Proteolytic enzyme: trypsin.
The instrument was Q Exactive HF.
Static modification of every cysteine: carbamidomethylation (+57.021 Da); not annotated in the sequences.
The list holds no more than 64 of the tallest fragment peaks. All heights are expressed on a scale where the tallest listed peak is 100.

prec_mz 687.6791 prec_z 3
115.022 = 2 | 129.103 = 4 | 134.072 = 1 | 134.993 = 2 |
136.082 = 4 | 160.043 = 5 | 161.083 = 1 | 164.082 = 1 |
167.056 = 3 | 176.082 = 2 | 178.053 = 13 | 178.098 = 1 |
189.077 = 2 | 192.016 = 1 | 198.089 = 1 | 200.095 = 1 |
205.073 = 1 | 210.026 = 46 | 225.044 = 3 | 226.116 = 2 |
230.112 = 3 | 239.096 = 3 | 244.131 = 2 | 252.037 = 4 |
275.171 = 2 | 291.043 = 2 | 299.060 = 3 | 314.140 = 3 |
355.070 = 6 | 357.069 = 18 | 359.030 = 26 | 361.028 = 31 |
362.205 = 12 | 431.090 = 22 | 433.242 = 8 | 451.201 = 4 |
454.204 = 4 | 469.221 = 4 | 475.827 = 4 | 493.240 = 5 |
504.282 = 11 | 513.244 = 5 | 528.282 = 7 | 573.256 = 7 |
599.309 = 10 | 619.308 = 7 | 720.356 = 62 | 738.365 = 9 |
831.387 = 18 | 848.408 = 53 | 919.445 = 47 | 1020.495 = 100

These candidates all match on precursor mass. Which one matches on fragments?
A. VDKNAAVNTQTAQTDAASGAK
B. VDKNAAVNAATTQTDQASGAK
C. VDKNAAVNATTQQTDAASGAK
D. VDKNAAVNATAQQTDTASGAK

Choice A, VDKNAAVNTQTAQTDAASGAK.

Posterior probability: 0.99
Fragment matches:
mz,ion
129.103,y1-H2O
230.112,int(TQ)
244.131,y6-NH3++
275.171,y3
362.205,y4
433.242,y5
504.282,y6
528.282,b5
599.309,b6
619.308,y7
720.356,y8
831.387,y9-NH3
848.408,y9
919.445,y10
1020.495,y11